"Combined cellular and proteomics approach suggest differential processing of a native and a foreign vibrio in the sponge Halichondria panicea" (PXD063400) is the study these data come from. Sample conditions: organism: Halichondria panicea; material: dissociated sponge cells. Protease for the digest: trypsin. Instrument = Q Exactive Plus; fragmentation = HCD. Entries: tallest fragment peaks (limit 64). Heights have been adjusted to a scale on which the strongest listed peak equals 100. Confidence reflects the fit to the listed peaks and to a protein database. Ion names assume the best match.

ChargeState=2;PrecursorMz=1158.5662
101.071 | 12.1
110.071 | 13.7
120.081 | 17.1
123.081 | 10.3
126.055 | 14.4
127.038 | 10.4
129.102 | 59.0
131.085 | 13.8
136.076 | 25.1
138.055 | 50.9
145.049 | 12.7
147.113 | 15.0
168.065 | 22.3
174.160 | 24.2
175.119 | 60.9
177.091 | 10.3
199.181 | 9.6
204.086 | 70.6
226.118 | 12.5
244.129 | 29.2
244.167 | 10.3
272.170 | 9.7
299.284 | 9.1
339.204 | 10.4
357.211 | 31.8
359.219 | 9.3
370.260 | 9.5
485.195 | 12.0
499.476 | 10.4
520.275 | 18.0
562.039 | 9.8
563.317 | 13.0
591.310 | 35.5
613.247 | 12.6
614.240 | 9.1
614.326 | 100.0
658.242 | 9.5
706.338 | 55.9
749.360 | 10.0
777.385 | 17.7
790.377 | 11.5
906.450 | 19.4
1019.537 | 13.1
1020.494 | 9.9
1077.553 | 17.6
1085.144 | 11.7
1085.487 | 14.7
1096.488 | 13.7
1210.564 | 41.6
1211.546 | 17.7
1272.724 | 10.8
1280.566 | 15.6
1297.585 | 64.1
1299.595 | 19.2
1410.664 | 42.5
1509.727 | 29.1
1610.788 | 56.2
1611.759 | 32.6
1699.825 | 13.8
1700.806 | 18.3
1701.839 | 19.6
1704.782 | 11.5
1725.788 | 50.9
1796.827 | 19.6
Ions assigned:
175.119 → y1
1509.727 → y15
1610.788 → y16
1725.788 → y17
1796.827 → y18
244.129 → b2
357.211 → b3
520.275 → b4
591.310 → b5
706.338 → b6
226.118 → b2-H2O
339.204 → b3-H2O
563.317 → a5
136.076 → imm(Y)
First choice: KDLYAN[Deamidated]TALSGGTTMYPGIADR (high)
Modified residues: deamidation on N6
Chemical formula: C100H158N26O35S
Backbone bonds with an ion: 7 of 21
Precursor neutral mass: 2315.118 Da